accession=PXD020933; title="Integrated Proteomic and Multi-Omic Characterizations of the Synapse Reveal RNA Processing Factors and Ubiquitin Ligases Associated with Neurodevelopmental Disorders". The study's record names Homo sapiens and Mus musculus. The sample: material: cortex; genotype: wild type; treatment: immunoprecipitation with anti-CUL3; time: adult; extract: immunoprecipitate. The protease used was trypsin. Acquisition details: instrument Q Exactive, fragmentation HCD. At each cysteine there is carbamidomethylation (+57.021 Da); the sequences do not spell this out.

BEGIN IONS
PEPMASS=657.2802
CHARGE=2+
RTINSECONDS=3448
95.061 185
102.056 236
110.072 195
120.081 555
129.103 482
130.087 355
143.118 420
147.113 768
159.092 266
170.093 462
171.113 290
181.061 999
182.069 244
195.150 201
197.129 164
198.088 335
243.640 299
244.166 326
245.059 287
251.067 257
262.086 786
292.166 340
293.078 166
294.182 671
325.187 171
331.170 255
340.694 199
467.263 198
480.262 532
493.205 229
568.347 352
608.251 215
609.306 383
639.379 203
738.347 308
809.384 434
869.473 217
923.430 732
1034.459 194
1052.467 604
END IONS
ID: NM[+15.9949]Q[+0.9840]NAEEWFK
Reliability: 98%
Other candidates: nothing close
Chemical formula: C57H80N14O20S; Monoisotopic mass: 1312.5394 Da; Mass error: +4.9 ppm; Share of listed intensity explained: 55%; Cleavages seen: 8 of 9; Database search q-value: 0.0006; Measured neutral mass: 1312.546 Da; Residues the ladder does not order: N1-M2
Assigned peaks: Imm-E 102.056 | Imm-F 120.081 | y1-H2O 129.103 | y1-NH3 130.087 | y1 147.113 | Imm-W 159.092 | b2-CH4SO 198.088 | b2-NH3 245.059 | b2 262.086 | y2 294.182 | y3 480.262 | y4 609.306 | y5 738.347 | y6 809.384 | y7 923.430 | y8-H2O 1034.459 | y8 1052.467